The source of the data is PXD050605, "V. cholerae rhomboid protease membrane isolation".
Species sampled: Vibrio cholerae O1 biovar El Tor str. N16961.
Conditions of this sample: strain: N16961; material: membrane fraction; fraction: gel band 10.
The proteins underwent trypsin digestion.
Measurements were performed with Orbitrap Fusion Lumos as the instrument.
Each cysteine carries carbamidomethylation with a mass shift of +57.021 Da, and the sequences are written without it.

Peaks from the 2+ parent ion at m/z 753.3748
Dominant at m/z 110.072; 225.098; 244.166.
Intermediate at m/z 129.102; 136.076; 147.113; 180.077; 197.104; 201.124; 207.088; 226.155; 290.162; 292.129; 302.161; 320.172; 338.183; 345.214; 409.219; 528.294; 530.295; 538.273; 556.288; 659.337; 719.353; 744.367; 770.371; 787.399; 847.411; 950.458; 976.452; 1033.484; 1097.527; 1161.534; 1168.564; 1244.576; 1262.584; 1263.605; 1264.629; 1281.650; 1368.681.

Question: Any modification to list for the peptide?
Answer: The answer is no.

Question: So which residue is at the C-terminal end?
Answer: Lysine [K].

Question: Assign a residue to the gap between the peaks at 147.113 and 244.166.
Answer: The residue matching the gap of 97.053 is proline (P), residue mass 97.053.

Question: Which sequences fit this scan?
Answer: HSLAFYQEGQTPK (confident)

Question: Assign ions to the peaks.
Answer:
ion	m/z
y1 +K	147.113
y2 +P	244.166
y3 +T	345.214
y5 +GQ	530.295
y6 +E	659.337
y7 +Q	787.399
y8 +Y	950.458
y9 +F	1097.527
y10 +A	1168.564
y11 +L	1281.650
y12 +S	1368.681
b2 +HS	225.098
b3 +L	338.183
b4 +A	409.219
b5 +F	556.288
b6 +Y	719.353
b7 +Q	847.411
b8 +E	976.452
b9 +G	1033.484
b10 +Q	1161.534
b11 +T	1262.584
y1-H2O	129.102
y2-H2O	226.155
y7-NH3	770.371
y11-NH3	1264.629
b2-H2O	207.088
b3-H2O	320.172
b5-H2O	538.273
b11-H2O	1244.576
a2	197.104
a5	528.294
p-H2O++	744.367
int. SL	201.124
int. YQ	292.129
imm. H	110.072
imm. Y	136.076

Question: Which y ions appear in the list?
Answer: y1, y2, y3, y5, y6, y7, y8, y9, y10, y11 and y12.